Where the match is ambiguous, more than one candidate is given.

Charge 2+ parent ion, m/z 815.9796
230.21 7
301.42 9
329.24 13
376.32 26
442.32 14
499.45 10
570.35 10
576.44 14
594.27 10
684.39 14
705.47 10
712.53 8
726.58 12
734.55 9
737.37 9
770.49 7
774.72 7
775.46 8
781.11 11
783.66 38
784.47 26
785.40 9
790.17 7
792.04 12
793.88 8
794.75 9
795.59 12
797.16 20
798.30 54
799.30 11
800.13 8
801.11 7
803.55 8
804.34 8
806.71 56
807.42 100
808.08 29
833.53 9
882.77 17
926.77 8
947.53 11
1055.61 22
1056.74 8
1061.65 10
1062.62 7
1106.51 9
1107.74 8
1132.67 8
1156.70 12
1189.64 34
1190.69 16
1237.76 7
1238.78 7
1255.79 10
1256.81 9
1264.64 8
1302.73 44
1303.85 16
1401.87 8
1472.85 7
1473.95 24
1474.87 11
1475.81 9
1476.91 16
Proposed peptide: [TMT6plex]-VLGANNQETVK[TMT6plex]
Conf.: near certain
Calculated mass: 1629.9456 Da
Precursor mass error: -0.6 ppm
Residues the ladder does not order: none
Assignments: 329.24 (b1), 376.32 (y1), 442.32 (b2), 499.45 (b3), 570.35 (b4), 576.44 (y3), 684.39 (b5), 705.47 (y4), 770.49 (a6), 798.30 (b6), 799.30 (b6 M+1), 807.42 (parent-18^2), 833.53 (y5), 947.53 (y6), 1055.61 (b8), 1056.74 (b8 M+1), 1061.65 (y7), 1062.62 (y7 M+1), 1132.67 (y8), 1156.70 (b9), 1189.64 (y9), 1190.69 (y9 M+1), 1237.76 (b10-18), 1255.79 (b10), 1256.81 (b10 M+1), 1302.73 (y10), 1303.85 (y10 M+1)

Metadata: Source organism: Homo sapiens. The sample: material: GFP-trap pulldown from cultured cells; treatment: GFP-trap pull-down; method: TMT 10plex, high-pH fractionated, SPS-MS3, Proteome Discoverer result file. Proteolysis was carried out with trypsin. Fragmentation was carried out by CID. Fragment masses are of low resolution, good to about 0.5 m/z.